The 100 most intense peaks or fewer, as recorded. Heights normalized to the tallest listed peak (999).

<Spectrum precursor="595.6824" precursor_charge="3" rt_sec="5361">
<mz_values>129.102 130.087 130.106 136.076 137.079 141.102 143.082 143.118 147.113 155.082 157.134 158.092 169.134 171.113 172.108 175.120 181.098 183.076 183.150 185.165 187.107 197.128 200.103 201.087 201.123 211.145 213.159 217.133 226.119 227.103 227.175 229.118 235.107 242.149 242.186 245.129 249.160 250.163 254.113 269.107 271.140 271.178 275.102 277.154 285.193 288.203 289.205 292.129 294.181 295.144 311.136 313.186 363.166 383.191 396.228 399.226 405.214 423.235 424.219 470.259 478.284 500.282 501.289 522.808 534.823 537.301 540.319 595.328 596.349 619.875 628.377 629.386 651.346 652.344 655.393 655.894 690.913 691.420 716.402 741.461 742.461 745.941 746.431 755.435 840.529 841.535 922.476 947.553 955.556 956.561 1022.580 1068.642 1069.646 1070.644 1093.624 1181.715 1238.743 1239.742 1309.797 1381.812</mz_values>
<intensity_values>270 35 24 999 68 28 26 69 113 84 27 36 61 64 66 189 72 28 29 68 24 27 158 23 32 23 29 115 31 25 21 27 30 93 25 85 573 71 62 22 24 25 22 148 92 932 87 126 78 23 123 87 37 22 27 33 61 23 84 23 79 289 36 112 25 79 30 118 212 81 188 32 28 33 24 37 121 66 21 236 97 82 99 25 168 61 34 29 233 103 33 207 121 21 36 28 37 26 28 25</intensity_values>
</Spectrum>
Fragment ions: y1 +R at 175.120, y2 +L at 288.203, y4 +PD at 500.282, y5 +K at 628.377, y6 +L at 741.461, y7 +V at 840.529, y8 +D at 955.556, y8++ at 478.284, y9 +L at 1068.642, y9++ at 534.823, y10 +L at 1181.715, y11 +G at 1238.743, y11++ at 619.875, y12++ +A at 655.393, y13++ +A at 690.913, b2 +IY at 277.154, b3 +Q at 405.214, y1-NH3 at 158.092, y2-NH3 at 271.178, y14-H2O++ at 745.941, y14-NH3++ at 746.431, a2 at 249.160, internal-AA at 143.082, internal-GL-CO at 143.118, internal-GL at 171.113, internal-QA-CO at 172.108, internal-VL-CO at 185.165, internal-QA at 200.103, internal-LD-CO at 201.123, internal-VL at 213.159, internal-LL at 227.175, internal-LD at 229.118, internal-AGL at 242.149, internal-LK at 242.186, internal-QAA at 271.140, internal-YQ at 292.129, internal-AAGL at 313.186, internal-YQA at 363.166, internal-GLLD at 399.226, imm. Y at 136.076, imm. Y isotope at 137.079, a2 isotope at 250.163, y2 isotope at 289.205, y4 isotope at 501.289, y5 isotope at 629.386, y12++ isotope at 655.894, y13++ isotope at 691.420, y6 isotope at 742.461, y7 isotope at 841.535, y8 isotope at 956.561, y9 isotope at 1069.646, y9 2nd isotope at 1070.644, y11 isotope at 1239.742
Sequence: IYQAAGLLDVLKPDLR
Match confidence: 99%
Calculated mass: 1784.0196 Da
Error: +3.2 ppm
Intensity explained: 72%
Cleavages seen: 13 of 15
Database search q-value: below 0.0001
From protein: FAD-binding monooxygenase, PheA/TfdB family (MXAN_1594, Q1DBX7)
Residues: 58-73
Organism: Myxococcus xanthus
Precursor neutral mass: 1784.025 Da

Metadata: Species of origin: Myxococcus xanthus DK 1622. Experimental condition: strain: DK1622 derivative. Peptides were generated by digestion with trypsin. The data come from Q Exactive.